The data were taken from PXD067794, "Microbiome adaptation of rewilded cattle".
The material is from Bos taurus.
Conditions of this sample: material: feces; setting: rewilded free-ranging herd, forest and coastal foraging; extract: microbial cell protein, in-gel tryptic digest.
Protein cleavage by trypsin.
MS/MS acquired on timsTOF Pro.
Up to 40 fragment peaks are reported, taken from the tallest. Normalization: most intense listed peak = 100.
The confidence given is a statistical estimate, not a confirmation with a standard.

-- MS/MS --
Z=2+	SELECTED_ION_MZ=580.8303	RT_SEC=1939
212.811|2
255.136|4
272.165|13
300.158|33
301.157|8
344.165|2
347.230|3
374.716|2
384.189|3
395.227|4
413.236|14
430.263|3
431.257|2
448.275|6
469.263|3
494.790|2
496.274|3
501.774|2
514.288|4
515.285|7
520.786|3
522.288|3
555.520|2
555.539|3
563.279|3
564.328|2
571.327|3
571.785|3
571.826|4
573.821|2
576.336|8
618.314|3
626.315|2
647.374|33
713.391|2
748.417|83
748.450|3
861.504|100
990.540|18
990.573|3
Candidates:
1. (cam)-LEITAQTISK (0.80)
Precursor neutral mass: 1159.646 Da
Peak identities: a2 272.165, b2 300.158, y3 347.230, y7(2+) 374.716, b3-18 395.227, b3 413.236, y4-18 430.263, y8(2+) 431.257, y4 448.275, b4-18 496.274, b4 514.288, prec-18(2+) 571.826, y5 576.336, y6 647.374, b6 713.391, y7 748.417, y8 861.504, y9 990.540